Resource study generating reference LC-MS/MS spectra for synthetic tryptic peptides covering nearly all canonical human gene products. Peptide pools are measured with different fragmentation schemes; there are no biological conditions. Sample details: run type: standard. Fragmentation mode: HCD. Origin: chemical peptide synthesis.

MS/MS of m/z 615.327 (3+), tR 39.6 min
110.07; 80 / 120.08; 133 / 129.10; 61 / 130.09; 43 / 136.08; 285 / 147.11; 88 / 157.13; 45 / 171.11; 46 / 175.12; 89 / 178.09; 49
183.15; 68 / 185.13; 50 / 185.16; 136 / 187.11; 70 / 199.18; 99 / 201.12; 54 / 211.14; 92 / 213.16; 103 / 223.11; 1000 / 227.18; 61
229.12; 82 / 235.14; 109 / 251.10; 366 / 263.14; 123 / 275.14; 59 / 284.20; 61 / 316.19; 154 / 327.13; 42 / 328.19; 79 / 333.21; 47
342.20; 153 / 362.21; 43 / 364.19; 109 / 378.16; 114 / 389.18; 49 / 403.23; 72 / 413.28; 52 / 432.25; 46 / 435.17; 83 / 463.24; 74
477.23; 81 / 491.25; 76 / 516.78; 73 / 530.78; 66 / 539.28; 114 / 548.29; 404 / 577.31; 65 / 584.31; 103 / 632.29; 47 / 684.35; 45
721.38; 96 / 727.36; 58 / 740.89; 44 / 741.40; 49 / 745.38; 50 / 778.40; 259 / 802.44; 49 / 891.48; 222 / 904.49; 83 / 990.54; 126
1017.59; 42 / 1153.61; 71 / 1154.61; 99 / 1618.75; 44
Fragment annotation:
ion	m/z
y1 +K	147.11
y3 +SV	333.21
y6 +GGH	584.31
y7 +H	721.38
y8 +G	778.40
y9 +I	891.48
y10 +V	990.54
y11 +Y	1153.61
y11^2	577.31
y13^2 +DV	684.35
y14^2 +L	740.89
b2 +SY	251.10
b3 +L	364.19
y1-H2O	129.10
y1-NH3	130.09
y3-NH3	316.19
a2	223.11
int. IG	171.11
int. VI-CO	185.16
int. SV	187.11
int. LL-CO	199.18
int. LD-CO	201.12
int. VI	213.16
int. LL	227.18
int. LD	229.12
int. VY-CO	235.14
int. VY	263.14
int. LDV	328.19
int. LLD	342.20
int. DVY	378.16
int. DVYV	477.23
immonium H	110.07
immonium Y	136.08
y14^2 M+1	741.40
y11 M+1	1154.61
Proposed sequence: SYLLDVYVIGHGGHSVK, almost certain
Modified residues: none; Formula: C85H130N22O24; Theoretical neutral mass: 1842.9628 Da; Bond coverage: 11 of 16; Neutral mass: 1842.959 Da; Order taken from the database: S1-Y2, D5-V6, G12-H14, S15-V16